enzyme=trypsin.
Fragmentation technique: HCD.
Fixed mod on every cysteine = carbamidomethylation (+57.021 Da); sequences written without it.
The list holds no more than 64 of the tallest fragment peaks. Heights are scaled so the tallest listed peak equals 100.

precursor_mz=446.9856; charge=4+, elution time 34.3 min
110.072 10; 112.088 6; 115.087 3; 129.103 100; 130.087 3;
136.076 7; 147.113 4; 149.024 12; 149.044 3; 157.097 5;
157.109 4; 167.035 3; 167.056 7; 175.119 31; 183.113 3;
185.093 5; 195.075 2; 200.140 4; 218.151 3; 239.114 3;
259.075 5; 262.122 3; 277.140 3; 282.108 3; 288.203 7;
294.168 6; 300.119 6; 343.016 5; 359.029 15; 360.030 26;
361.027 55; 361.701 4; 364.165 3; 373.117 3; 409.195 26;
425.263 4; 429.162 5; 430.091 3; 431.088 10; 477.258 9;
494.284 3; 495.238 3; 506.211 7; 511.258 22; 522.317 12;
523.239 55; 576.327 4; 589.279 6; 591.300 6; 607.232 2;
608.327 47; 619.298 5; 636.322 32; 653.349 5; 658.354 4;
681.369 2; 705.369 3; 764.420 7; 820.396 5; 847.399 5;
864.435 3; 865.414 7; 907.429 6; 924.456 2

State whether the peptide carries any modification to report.
No, none.

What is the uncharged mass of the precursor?
Multiplying (m/z − 1.00728) by 4 gives a neutral mass of 1783.913 Da.

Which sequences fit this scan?
#1 RHDNIKPSDEVYRR: almost certain, 99%

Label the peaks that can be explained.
{"y1": 175.12, "y3": 494.28, "y5^2": 361.70, "y7": 924.46, "y8^2": 511.26, "b2": 294.17, "b3": 409.20, "b4": 523.24, "b4^2": 262.12, "b5": 636.32, "b6": 764.42, "y1-H2O": 157.11, "y3-NH3": 477.26, "y4-NH3": 576.33, "y5-NH3": 705.37, "y6-NH3": 820.40, "y7-NH3": 907.43, "b2-NH3": 277.14, "b4-NH3": 506.21, "b5-NH3": 619.30, "a5": 608.33, "internal PSD-H2O": 282.11, "internal PSD": 300.12, "internal PSDE": 429.16, "immonium H": 110.07, "immonium R-NH3": 112.09, "immonium Y": 136.08}

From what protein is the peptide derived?
Pre-mRNA-processing factor 39 (PRPF39, Q86UA1), residues 141 to 154.